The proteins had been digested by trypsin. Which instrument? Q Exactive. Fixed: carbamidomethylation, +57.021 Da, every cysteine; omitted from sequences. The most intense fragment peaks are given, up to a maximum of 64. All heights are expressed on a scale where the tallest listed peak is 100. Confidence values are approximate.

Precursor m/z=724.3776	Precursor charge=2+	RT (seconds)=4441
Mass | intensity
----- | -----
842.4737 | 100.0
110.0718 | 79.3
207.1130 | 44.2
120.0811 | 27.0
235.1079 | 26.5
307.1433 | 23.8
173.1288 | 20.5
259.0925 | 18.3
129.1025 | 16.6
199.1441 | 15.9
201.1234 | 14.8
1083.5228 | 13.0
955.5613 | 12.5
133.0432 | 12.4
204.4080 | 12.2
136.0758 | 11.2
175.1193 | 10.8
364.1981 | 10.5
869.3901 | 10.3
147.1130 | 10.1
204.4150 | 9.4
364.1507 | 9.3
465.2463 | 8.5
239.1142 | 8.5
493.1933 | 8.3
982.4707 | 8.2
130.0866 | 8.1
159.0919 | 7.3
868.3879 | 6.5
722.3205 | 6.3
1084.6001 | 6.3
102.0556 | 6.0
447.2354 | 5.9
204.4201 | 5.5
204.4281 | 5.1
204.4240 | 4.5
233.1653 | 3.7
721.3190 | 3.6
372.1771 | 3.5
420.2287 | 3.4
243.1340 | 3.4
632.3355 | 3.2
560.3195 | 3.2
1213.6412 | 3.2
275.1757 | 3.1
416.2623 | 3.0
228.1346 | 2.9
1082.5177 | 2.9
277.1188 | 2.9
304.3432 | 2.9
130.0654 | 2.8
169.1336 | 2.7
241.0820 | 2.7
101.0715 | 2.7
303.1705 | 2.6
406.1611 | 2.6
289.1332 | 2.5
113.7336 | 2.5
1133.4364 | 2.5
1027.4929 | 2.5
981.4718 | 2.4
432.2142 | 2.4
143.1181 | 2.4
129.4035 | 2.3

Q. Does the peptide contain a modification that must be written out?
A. No, none to report.

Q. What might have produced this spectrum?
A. SFEELPLSEQLR [99%]

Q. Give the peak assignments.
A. 842.4737: y7, 207.1130: a2, 120.0811: imm F, 235.1079: b2, 955.5613: y8, 175.1193: y1, 364.1507: b3, 493.1933: b4, 1084.6001: y9, 102.0556: imm E, 372.1771: EEL internal, 632.3355: y5, 1213.6412: y10, 416.2623: y3, 101.0715: imm Q, 406.1611: FEE internal